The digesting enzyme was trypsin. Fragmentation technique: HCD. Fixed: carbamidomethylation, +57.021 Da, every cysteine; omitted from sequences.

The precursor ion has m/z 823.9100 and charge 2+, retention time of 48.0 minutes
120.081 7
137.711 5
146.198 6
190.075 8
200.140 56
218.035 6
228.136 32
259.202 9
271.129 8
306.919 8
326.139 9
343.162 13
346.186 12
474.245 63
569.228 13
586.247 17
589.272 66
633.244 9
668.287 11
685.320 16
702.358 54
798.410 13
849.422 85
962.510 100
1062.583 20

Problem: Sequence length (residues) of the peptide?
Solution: A total of 14 residues.

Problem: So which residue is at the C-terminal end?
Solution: Arginine (R)

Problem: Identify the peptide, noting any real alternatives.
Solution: {"NLN(+0.98)DQVLFIDQGNR": 0.95, "N(+0.98)LNDQVLFIDQGNR": 0.05}
The peaks do not settle the modification site.

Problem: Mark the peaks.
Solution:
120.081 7 F immonium
137.711 5 unassigned
146.198 6 unassigned
190.075 8 unassigned
200.140 56 a2
218.035 6 unassigned
228.136 32 b2
259.202 9 unassigned
271.129 8 unassigned
306.919 8 unassigned
326.139 9 b3-NH3
343.162 13 b3
346.186 12 y3
474.245 63 y4
569.228 13 b5-NH3
586.247 17 b5
589.272 66 y5
633.244 9 unassigned
668.287 11 b6-NH3
685.320 16 b6
702.358 54 y6
798.410 13 b7
849.422 85 y7
962.510 100 y8
1062.583 20 unassigned